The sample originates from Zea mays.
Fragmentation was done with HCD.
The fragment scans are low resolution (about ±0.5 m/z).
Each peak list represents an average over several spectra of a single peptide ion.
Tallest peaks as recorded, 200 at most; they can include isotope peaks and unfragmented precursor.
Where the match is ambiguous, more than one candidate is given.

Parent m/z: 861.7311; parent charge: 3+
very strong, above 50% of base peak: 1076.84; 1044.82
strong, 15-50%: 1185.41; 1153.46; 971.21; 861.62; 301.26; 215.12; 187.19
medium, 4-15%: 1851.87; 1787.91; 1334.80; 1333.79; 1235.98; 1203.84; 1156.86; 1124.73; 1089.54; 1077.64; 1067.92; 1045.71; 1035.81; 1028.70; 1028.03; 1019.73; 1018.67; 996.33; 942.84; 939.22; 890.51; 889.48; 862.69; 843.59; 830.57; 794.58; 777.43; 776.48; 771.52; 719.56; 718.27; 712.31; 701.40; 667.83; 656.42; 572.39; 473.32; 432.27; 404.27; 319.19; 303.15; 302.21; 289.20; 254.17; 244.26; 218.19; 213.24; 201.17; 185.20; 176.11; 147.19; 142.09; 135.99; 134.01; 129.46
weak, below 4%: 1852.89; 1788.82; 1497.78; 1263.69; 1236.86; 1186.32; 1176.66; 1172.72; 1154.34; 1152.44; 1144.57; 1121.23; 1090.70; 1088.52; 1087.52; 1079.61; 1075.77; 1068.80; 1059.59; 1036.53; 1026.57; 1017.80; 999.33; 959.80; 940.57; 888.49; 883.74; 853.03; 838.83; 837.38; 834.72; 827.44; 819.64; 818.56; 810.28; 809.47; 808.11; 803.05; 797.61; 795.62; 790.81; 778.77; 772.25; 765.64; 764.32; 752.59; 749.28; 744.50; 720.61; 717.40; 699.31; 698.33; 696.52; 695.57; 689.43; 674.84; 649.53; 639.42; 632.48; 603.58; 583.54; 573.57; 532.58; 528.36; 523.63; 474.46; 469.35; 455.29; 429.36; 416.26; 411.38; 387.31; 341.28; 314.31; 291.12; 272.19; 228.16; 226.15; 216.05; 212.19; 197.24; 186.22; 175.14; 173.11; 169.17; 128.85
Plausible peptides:
#1 ITGC[Carbamidomethyl]PNGC[Carbamidomethyl]ARPYM[Oxidation]AELGFVGDGPK [99%]
Chemical formula: C110H171N31O35S3 | Calculated mass: 2582.1716 Da | Bonds covered: 15 of 23 | Species: Zea mays
What each peak is:
mz,ion
147.19,y1
301.26,y3
416.26,y4
473.32,y5
572.39,y6
776.48,y8
889.48,y9
1018.67,y10
1089.54,y11
971.21,y18^2+
1028.03,y19^2+
1076.84,y20^2+
718.27,y20^3+
1185.41,y22^2+
215.12,b2
272.19,b3
432.27,b4
1087.52,b10
455.29,y5-18
701.40,y7-18
254.17,b3-18
187.19,a2
1067.92,y20-18^2+ or y20-17^2+
474.46,y5 iso1
777.43,y8 iso1
890.51,y9 iso1
1088.52,b10 iso1
1090.70,y11 iso1